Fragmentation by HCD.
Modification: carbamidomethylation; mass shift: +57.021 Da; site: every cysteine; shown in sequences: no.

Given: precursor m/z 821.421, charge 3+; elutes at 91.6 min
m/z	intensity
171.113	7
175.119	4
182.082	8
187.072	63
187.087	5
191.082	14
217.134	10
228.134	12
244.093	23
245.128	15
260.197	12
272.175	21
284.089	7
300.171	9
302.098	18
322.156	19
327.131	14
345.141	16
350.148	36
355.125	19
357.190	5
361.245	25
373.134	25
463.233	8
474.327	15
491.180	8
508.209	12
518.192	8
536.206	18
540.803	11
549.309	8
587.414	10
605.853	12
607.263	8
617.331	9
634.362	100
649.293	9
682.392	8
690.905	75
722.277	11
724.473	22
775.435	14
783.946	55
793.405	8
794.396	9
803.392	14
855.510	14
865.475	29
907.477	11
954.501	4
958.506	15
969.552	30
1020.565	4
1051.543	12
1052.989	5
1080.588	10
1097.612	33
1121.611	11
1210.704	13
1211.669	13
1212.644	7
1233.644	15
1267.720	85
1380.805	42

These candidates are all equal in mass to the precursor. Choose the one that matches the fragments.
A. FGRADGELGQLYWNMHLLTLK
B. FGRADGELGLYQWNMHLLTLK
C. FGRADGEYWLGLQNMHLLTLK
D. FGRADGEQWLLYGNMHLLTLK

Choice C, FGRADGEYWLGLQNMHLLTLK.

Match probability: 99%
Identified fragments: {"260.197": "y2", "361.245": "y3", "474.327": "y4", "587.414": "y5", "724.473": "y6", "855.510": "y7", "969.552": "y8", "1097.612": "y9", "549.309": "y9^2", "1210.704": "y10", "605.853": "y10^2", "1267.720": "y11", "634.362": "y11^2", "1380.805": "y12", "690.905": "y12^2", "783.946": "y13^2", "865.475": "y14^2", "958.506": "y16^2", "1051.543": "y18^2", "1080.588": "y9-NH3", "540.803": "y9-NH3^2", "682.392": "y12-NH3^2", "775.435": "y13-NH3^2", "187.087": "b2-H2O", "171.113": "int. LG", "187.072": "int. AD", "244.093": "int. ADG", "272.175": "int. WL-CO", "284.089": "int. DGE-H2O", "300.171": "int. WL", "302.098": "int. DGE", "322.156": "int. YW-CO", "350.148": "int. YW", "357.190": "int. WLG", "373.134": "int. ADGE", "463.233": "int. YWL"}